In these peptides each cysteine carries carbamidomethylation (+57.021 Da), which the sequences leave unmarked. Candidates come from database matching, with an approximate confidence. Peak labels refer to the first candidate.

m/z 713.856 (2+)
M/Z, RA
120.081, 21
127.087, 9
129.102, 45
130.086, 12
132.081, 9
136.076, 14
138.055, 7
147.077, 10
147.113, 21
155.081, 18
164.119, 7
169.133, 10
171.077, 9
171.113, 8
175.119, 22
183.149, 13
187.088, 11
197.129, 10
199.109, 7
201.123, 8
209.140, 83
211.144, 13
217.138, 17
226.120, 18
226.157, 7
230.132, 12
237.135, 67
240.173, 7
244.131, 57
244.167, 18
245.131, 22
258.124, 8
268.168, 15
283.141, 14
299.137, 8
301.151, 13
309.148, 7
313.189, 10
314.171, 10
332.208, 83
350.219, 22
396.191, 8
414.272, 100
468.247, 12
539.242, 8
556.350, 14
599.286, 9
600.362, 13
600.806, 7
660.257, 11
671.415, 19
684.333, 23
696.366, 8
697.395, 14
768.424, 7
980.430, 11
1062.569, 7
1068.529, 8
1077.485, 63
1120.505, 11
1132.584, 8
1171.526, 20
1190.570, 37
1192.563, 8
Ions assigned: 147.113 = y1 | 980.430 = y9 | 1077.485 = y10 | 539.242 = y10++ | 1190.570 = y11 | 237.135 = b2 | 350.219 = b3 | 129.102 = y1-H2O | 130.086 = y1-NH3 | 201.123 = y2-NH3 | 332.208 = b3-H2O | 1120.505 = b10-H2O | 209.140 = a2 | 268.168 = int LPG | 120.081 = imm. F
Suggested sequence: HVLPGFNEDEAAK
Confidence in the match: 0.90
Backbone bonds with an ion: 4 of 12 | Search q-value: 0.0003 | Order not fixed by the main ion series: H1-V2, G5-A12

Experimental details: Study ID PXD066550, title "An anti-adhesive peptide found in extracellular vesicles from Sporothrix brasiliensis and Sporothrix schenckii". Source organism: Sporothrix sp. Proteins were digested with trypsin. Which instrument and fragmentation? Orbitrap Exploris 480 and HCD.